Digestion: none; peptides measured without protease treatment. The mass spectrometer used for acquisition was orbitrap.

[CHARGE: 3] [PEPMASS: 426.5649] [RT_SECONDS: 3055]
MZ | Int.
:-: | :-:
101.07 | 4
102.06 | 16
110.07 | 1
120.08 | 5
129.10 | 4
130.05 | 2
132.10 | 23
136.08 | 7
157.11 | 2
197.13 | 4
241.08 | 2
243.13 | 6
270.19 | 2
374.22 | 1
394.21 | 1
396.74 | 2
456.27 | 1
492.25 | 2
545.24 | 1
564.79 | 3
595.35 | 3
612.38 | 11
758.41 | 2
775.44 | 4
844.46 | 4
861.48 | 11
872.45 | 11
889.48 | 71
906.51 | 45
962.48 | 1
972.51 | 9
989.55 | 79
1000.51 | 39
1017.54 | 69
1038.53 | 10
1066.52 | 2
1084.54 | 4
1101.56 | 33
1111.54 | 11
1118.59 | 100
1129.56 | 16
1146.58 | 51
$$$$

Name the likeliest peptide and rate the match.
1) RIWRYNQEL | 99%

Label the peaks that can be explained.
132.10 y1 +L, 270.19 b2 +RI, 456.27 b3 +W, 612.38 b4 +R, 775.44 b5 +Y, 889.48 b6 +N, 1017.54 b7 +Q, 1146.58 b8 +E, 243.13 y2-18, 595.35 b4-17, 758.41 b5-17, 872.45 b6-17, 1000.51 b7-17, 1129.56 b8-17, 564.79 b8-18^2, 861.48 a6, 989.55 a7, 1118.59 a8, 101.07 Imm-Q, 102.06 Imm-E, 136.08 Imm-Y

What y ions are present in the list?
y1.